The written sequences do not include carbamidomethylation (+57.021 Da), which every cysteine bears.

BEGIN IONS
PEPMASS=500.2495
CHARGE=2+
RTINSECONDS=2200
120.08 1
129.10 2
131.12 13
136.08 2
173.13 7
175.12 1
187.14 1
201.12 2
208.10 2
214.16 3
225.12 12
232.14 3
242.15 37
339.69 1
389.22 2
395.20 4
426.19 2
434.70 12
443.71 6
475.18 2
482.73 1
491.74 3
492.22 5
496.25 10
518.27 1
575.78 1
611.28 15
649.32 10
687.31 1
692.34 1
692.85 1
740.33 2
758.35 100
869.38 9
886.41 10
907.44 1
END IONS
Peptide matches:
1. IQFDTYGR (prob. 99%)
Mods: none | Elemental formula: C45H66N12O14 | Calculated monoisotopic mass: 998.4821 Da | Taxon: Homo sapiens | Stretches of unproven order: none
Matched peaks:
  120.08 imm F
  136.08 imm Y
  175.12 y1
  214.16 a2
  225.12 b2-17
  232.14 y2
  242.15 b2
  389.22 b3
  395.20 y3
  434.70 y7-18^2+
  443.71 y7^2+
  491.74 precursor-17^2+
  496.25 y4
  611.28 y5
  740.33 y6-18
  758.35 y6
  869.38 y7-17
  886.41 y7

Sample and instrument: The sample is from Homo sapiens. Fragment ions were generated by HCD.